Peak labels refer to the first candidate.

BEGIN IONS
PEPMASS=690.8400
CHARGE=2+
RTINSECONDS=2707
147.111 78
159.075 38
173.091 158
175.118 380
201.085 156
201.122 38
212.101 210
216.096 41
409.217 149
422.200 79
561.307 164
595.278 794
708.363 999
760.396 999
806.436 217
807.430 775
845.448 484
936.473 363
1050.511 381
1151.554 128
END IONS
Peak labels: y1 +R at 175.118 | y3 +FS at 409.217 | y5 +GE at 595.278 | y6 +L at 708.363 | y7 +V at 807.430 | y8 +E at 936.473 | y9 +N at 1050.511 | y10 +T at 1151.554 | b2 +AS at 159.075 | b3-H2O at 212.101 | int(AT) at 173.091 | int(TN) at 216.096
Peptide candidates:
- ASATNEVLGEFSR, probability 99%
Modified residues: none
Molecular formula: C58H93N17O22
Intensity explained: 67%
Bonds covered: 9 of 12
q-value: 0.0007
Neutral mass: 1379.665 Da
Stretches of unproven order: A1-S2, G9-E10, F11-S12

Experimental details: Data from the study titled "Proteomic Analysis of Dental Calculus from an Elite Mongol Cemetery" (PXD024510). Proteins were proteolysed with trypsin. Tandem mass spectra were obtained on Q Exactive.